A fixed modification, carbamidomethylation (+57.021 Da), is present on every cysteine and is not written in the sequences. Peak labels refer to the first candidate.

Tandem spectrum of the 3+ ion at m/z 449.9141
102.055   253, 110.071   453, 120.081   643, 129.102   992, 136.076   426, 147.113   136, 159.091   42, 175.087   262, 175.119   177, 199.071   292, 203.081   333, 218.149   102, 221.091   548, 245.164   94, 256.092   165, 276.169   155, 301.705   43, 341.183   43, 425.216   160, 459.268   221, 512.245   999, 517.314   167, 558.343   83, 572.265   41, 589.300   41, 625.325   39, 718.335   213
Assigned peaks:
  147.113 y1 +K
  218.149 y2 +A
  718.335 y6
  276.169 b2 +FK
  517.314 b4 +QL
  129.102 y1-H2O
  572.265 y5-NH3
  102.055 E immonium
  120.081 F immonium
Leading candidate: FKQLLEQNEAK
Reliability: secure
Lower-ranked matches: none found
Chemical formula: C60H98N16O19 | Intensity explained: 38% | Bonds covered: 5 of 10 | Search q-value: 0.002 | Protein's organism: Pseudomonas putida | Residues whose order the peaks leave open: F1-K2, Q3-L4, E6-E9

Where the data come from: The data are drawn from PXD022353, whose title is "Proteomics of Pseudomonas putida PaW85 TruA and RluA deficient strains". Sampled organism(s): Pseudomonas putida KT2440. Conditions of this sample: strain: PaW85 (KT2440 isogenic); material: whole cells; genotype: rluA deletion; medium: M9 glucose + casamino acids; time: mid-log phase. Proteolytic enzyme: trypsin. Acquisition instrument: LTQ Orbitrap XL.